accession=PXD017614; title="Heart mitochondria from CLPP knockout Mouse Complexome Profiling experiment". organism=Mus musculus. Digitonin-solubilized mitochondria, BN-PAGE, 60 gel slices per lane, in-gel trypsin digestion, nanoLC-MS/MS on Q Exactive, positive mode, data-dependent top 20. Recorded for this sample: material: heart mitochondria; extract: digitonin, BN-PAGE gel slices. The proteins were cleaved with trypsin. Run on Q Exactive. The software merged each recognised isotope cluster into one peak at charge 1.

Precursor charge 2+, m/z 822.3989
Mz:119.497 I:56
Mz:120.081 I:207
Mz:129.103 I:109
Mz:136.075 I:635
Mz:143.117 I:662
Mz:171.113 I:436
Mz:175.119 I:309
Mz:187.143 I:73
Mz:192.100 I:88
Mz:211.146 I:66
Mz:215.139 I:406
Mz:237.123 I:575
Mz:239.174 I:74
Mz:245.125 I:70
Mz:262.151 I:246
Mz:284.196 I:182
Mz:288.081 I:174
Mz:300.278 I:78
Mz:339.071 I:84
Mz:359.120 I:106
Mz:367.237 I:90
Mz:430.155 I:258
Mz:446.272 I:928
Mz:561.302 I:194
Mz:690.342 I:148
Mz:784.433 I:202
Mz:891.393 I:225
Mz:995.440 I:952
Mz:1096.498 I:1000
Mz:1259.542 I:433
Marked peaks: 136.075 (imm Y); 143.117 (a2); 171.113 (b2); 175.119 (y1); 187.143 (int LT-28); 215.139 (int LT); 245.125 (y2-17); 262.151 (y2); 284.196 (b3); 367.237 (b4-18); 446.272 (y4); 561.302 (y5); 690.342 (y6); 891.393 (y7-17); 995.440 (y8); 1096.498 (y9); 1259.542 (y10)
Top candidate: GLLTYTSW[+31.9898]EDALSR (high)
Molecular formula: C72H110N18O26; Calculated monoisotopic mass: 1642.7839 Da; Precursor error: -0.4 ppm; Bond coverage: 10 of 13; Source protein: NADH-ubiquinone oxidoreductase 75 kDa subunit, mitochondrial (Ndufs1, Q91VD9); Position in protein: 312-325; Order not fixed by the main ion series: G1-L2, S7-W8, A11-L12